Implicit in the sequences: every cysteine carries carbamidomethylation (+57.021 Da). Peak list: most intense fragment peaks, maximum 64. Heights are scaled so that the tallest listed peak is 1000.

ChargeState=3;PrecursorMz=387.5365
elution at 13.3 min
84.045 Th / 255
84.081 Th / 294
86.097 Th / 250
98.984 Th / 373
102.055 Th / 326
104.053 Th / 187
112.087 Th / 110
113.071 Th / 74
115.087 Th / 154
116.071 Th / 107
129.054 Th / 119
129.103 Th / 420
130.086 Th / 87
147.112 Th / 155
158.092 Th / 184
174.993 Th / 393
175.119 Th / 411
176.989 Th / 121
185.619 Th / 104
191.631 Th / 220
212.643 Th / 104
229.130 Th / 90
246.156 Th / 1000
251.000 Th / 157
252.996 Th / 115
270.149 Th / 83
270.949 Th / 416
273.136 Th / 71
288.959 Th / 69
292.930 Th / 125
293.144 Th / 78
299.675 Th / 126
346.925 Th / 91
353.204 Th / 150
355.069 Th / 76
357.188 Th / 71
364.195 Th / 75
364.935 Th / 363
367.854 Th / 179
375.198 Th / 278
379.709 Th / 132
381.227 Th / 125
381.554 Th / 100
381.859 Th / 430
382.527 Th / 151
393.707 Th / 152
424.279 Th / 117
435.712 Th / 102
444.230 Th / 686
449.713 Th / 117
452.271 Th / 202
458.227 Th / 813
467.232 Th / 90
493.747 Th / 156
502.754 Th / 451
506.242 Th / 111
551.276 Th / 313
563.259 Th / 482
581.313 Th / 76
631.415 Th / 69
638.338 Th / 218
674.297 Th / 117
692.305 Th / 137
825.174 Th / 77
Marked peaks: 84.05 [imm(E-H2O)], 102.06 [imm(E)], 104.05 [imm(M)], 112.09 [imm(R-NH3)], 158.09 [y1-NH3], 175.12 [y1], 185.62 [b3^2+], 229.13 [y2-NH3], 246.16 [y2], 299.68 [b5^2+], 353.20 [b3-NH3], 357.19 [y3-H2O], 375.20 [y3], 381.86 [prec-NH3^3+], 393.71 [b7^2+], 449.71 [b8-NH3^2+], 452.27 [b4-NH3], 458.23 [b8^2+], 493.75 [b9^2+], 502.75 [y9^2+], 506.24 [y4], 563.26 [y5], 581.31 [b5-NH3], 638.34 [b6-NH3], 674.30 [y6-H2O], 692.31 [y6]
Proposed peptides:
* RGRVEGMEAR (0.99)
Formula: C45H81N19O15S | Intensity explained: 50% | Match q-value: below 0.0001 | Source protein: Elongation factor G (fusA, A0ABN3ZF15) | Observed mass: 1159.588 Da

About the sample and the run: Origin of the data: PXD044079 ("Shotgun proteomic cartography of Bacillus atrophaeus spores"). The analysed material came from Bacillus atrophaeus ATCC 9372. Sample conditions: strain: ATCC 9372; material: spores; extract: SDS-PAGE single band, trypsin digest. The digestion used trypsin. Mass spectrometer used: Q Exactive HF.